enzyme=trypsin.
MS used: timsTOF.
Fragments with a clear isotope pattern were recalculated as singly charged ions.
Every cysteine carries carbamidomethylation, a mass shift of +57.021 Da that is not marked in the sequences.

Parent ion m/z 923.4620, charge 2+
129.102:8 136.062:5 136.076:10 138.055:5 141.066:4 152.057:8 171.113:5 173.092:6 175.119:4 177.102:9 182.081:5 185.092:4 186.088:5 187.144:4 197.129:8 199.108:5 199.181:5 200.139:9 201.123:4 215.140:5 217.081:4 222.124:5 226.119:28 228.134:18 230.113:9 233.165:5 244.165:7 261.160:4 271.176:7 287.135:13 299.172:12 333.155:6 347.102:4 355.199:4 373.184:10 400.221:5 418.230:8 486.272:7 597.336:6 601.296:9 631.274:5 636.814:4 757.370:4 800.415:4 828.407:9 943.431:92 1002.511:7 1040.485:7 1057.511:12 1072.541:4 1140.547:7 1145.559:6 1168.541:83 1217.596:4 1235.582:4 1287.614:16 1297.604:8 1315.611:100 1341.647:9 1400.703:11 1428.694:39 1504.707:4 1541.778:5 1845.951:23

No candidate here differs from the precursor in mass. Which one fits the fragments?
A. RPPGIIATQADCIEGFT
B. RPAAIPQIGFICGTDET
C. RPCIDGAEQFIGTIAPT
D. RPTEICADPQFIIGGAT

Choose D, RPTEICADPQFIIGGAT.

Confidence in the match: 99%
Assigned peaks: 171.113 -> IG internal, 173.092 -> y2-H2O, 186.088 -> GGA internal, 199.108 -> PT internal, 226.119 -> PQ internal, 228.134 -> IGG internal, 230.113 -> y3-H2O, 233.165 -> FI-CO internal, 261.160 -> FI internal, 287.135 -> y4-H2O, 299.172 -> IGGA internal, 347.102 -> CAD internal, 373.184 -> PQF internal, 400.221 -> y5-H2O, 418.230 -> y5, 486.272 -> PQFI internal, 597.336 -> b5, 757.370 -> b6, 828.407 -> b7, 943.431 -> b8, 1040.485 -> b9, 1072.541 -> y11-NH3, 1140.547 -> a10, 1168.541 -> b10, 1287.614 -> a11, 1297.604 -> b11-H2O, 1315.611 -> b11, 1400.703 -> a12, 1428.694 -> b12, 1541.778 -> b13